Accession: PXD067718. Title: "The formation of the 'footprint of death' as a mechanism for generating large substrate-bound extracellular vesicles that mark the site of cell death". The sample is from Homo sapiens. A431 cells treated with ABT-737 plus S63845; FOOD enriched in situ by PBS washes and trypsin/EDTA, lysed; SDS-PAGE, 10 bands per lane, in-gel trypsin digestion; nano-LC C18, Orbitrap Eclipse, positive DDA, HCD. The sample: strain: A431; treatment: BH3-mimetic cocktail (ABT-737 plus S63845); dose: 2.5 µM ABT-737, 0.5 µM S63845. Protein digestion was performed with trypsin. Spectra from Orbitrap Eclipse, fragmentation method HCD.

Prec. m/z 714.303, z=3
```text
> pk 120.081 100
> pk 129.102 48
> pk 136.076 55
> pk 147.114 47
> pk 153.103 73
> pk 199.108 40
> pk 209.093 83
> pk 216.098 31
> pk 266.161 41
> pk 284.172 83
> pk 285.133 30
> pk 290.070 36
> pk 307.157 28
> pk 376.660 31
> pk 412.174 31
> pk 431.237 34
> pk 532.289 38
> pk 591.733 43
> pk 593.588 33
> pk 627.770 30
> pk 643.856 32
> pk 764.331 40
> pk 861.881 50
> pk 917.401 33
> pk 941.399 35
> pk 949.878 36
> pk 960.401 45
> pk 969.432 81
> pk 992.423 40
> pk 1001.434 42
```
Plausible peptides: {"[Acetyl]-PSQMEHAMETM[Oxidation]MFTFHK": "45%", "[Acetyl]-PSQMEHAM[Oxidation]ETMMFTFHK": "20%", "[Acetyl]-PSQMEHAMETMM[Oxidation]FTFHK": "20%"}
Protein: Protein S100-A10 (S100A10, P60903) | Position in protein: 2-18 | Precursor neutral mass: 2139.887 Da
Marked peaks for the leading candidate:
```text
> pk 120.081 100 imm(F)
> pk 129.102 48 y1-H2O
> pk 136.076 55 unassigned
> pk 147.114 47 y1
> pk 153.103 73 unassigned
> pk 199.108 40 a2
> pk 209.093 83 b2-H2O
> pk 216.098 31 SQ internal
> pk 266.161 41 y2-H2O
> pk 284.172 83 y2
> pk 285.133 30 FH internal
> pk 290.070 36 unassigned
> pk 307.157 28 unassigned
> pk 376.660 31 b6++
> pk 412.174 31 b7++
> pk 431.237 34 y3
> pk 532.289 38 y4
> pk 591.733 43 unassigned
> pk 593.588 33 unassigned
> pk 627.770 30 unassigned
> pk 643.856 32 unassigned
> pk 764.331 40 unassigned
> pk 861.881 50 unassigned
> pk 917.401 33 unassigned
> pk 941.399 35 unassigned
> pk 949.878 36 unassigned
> pk 960.401 45 unassigned
> pk 969.432 81 unassigned
> pk 992.423 40 y16-H2O++
> pk 1001.434 42 y16++
```